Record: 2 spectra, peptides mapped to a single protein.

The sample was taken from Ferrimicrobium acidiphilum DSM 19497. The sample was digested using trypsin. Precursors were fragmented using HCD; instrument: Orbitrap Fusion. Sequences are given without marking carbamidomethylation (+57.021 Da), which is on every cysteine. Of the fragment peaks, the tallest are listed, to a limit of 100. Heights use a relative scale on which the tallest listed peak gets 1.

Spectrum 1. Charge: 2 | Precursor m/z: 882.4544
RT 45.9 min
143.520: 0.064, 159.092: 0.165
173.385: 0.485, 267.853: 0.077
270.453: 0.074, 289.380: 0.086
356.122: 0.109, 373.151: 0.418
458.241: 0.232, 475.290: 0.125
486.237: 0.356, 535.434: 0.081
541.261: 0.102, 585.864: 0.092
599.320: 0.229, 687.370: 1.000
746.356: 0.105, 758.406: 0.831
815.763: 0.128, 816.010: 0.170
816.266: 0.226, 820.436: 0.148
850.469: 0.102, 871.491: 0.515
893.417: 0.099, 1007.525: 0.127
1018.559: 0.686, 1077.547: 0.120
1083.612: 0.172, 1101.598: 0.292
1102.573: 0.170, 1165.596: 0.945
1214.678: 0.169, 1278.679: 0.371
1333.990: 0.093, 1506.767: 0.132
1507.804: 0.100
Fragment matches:
475.290 y4
687.370 y6 +PD
758.406 y7 +A
871.491 y8 +L
1018.559 y9 +F
1165.596 y10 +M(ox)
1278.679 y11 +I
373.151 b3 +WAD
486.237 b4 +L
599.320 b5 +I
746.356 b6 +M(ox)
893.417 b7 +F
1077.547 b9 +LA
1101.598 y10-CH4SO
1214.678 y11-CH4SO
458.241 a4
541.261 internal-PDTVQ
159.092 immonium W
First choice: WADLIM(ox)FLAPDTVQK
Confidence: 99%
Lower-ranked matches: nothing close

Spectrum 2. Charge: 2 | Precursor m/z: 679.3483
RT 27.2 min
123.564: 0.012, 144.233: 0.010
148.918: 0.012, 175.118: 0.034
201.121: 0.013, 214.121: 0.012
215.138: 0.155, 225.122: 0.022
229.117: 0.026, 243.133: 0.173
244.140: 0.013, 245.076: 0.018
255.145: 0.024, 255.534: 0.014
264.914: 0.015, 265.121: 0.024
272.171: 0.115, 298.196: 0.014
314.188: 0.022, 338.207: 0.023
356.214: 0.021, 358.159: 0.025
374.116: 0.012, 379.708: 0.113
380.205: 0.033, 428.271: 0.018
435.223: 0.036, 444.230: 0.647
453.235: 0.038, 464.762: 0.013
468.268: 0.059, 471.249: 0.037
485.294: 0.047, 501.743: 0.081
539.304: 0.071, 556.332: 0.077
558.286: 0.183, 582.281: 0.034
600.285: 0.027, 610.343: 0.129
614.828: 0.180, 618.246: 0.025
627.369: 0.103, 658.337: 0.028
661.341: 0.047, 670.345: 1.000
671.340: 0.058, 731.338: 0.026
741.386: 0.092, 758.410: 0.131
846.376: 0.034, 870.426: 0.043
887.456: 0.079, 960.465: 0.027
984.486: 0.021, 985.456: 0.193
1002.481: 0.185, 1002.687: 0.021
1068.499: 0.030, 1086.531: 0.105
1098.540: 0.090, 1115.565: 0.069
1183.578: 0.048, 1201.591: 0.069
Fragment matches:
175.118 y1 +R
272.171 y2 +P
428.271 y3 +R
485.294 y4 +G
556.332 y5 +A
627.369 y6 +A
314.188 y6^2
758.410 y7 +M
379.708 y7^2
887.456 y8 +E
444.230 y8^2
1002.481 y9 +D
501.743 y9^2
1115.565 y10 +I
558.286 y10^2
614.828 y11^2 +L
243.133 b2 +EL
471.249 b4 +ID
600.285 b5 +E
1086.531 b10
1183.578 b11 +P
255.145 y2-NH3
468.268 y4-NH3
539.304 y5-NH3
610.343 y6-NH3
741.386 y7-NH3
870.426 y8-NH3
435.223 y8-H2O^2
985.456 y9-NH3
1098.540 y10-NH3
225.122 b2-H2O
338.207 b3-H2O
453.235 b4-H2O
582.281 b5-H2O
215.138 a2
670.345 precursor-H2O^2
229.117 internal-ID
245.076 internal-DE
358.159 internal-IDE
First choice: ELIDEMAAGRPR
Confidence: 99%
Lower-ranked matches: nothing close

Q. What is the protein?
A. Ketol-acid reductoisomerase (NADP(+)) (ilvC, A0A0D8FW30).

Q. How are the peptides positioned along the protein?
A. WADLIMFLAPDTVQK (73-87), ELIDEMAAGRPR (290-301).

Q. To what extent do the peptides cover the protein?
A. covered=27; length=340 residues; coverage=8%